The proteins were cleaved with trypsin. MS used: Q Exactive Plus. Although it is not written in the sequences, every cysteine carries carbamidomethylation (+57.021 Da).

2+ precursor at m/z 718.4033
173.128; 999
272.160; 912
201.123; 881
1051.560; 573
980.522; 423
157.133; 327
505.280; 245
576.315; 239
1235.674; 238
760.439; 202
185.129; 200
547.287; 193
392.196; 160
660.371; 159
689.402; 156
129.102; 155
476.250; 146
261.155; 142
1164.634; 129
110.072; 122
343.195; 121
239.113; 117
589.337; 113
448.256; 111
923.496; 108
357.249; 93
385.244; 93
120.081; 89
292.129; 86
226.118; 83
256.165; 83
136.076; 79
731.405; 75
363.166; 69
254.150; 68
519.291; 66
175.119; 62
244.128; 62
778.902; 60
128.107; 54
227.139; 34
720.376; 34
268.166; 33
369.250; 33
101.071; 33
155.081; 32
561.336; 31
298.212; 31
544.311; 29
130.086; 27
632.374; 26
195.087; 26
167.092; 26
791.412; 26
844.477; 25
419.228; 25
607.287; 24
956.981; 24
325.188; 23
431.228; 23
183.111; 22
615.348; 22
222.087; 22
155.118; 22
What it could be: {"TVAIAGYALALMNK": 0.99}
Error: +1.1 ppm | Bonds covered: 11 of 13 | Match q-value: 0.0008 | Observed mass: 1434.792 Da | Specificity: one end was not made by the enzyme | Residues the ladder does not order: T1-V2, N13-K14
Peak annotations:
129.102 y1-H2O
130.086 y1-NH3
136.076 imm. Y
157.133 internal AI-CO
173.128 a2
183.111 b2-H2O
185.129 internal AI
201.123 b2
244.128 y2-NH3
254.150 b3-H2O
256.165 internal AIA
261.155 y2
272.160 b3
292.129 internal AGY
298.212 internal LAL
357.249 a4
363.166 internal AGYA
369.250 internal ALAL
385.244 b4
392.196 y3
419.228 internal YALA
505.280 y4
576.315 y5
689.402 y6
760.439 y7
923.496 y8
980.522 y9
1051.560 y10
1164.634 y11
1235.674 y12